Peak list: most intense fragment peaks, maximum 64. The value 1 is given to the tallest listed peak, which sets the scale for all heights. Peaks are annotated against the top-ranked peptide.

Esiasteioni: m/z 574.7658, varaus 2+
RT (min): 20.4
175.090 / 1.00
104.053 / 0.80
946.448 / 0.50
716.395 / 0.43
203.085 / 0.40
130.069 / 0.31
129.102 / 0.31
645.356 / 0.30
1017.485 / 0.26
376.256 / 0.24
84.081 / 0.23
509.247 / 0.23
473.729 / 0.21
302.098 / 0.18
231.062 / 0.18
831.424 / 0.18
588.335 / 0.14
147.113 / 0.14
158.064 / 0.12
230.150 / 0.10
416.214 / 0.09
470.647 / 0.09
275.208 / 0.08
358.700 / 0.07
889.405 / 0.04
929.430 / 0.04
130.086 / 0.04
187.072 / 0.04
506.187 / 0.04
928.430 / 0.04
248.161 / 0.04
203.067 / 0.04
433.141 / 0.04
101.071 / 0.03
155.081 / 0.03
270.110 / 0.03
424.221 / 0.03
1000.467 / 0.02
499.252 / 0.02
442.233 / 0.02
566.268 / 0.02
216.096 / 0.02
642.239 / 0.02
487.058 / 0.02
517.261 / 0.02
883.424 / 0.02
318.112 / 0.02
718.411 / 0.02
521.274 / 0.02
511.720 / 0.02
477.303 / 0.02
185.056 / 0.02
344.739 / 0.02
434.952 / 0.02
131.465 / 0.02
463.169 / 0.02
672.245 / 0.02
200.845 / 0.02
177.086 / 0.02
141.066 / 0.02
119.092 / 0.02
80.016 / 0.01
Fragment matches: {"y1 +K": 147.113, "y2 +K": 275.208, "y3 +T": 376.256, "y5 +PD": 588.335, "y6 +G": 645.356, "y7 +A": 716.395, "y7 2+": 358.700, "y8 +D": 831.424, "y8 2+": 416.214, "y9 +N[Deamidated]": 946.448, "y9 2+": 473.729, "y10 +A": 1017.485, "y10 2+": 509.247, "b2 +MA": 203.085, "b3 +N[Deamidated]": 318.112, "b4 +D": 433.141, "y1-H2O": 129.102, "y1-NH3": 130.086, "y9-H2O": 928.430, "y9-NH3": 929.430, "y10-NH3": 1000.467, "a2": 175.090, "int. GP": 155.081, "int. AN[Deamidated]": 187.072, "int. N[Deamidated]D-CO": 203.067, "int. TK": 230.150, "int. N[Deamidated]D": 231.062, "int. GPD": 270.110, "int. AN[Deamidated]D": 302.098, "int. PDTK": 442.233, "imm(K-NH3)": 84.081, "imm(M)": 104.053}
Best hit: MAN[Deamidated]DAGPDTKK (prob. 99%)
Modifications: deamidation on N3; Molecular formula: C46H77N13O19S; Calculated monoisotopic mass: 1147.5179 Da; Precursor mass error: -0.8 ppm; Intensity explained: 85%; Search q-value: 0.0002; Source protein: ATP-dependent RNA helicase DDX18 (Ddx18, Q8K363); Measured neutral mass: 1147.517 Da

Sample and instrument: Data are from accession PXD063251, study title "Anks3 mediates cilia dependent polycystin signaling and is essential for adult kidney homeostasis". The material is from Mus musculus. Conditions of this sample: strain: Pkd1 flox/flox; Pax8rtTA; TetOCre; material: primary kidney cell culture; extract: anti-Anks3 immunoprecipitate, 75 kDa gel band. Cleaved with trypsin. The mass spectrometer was Q Exactive Plus.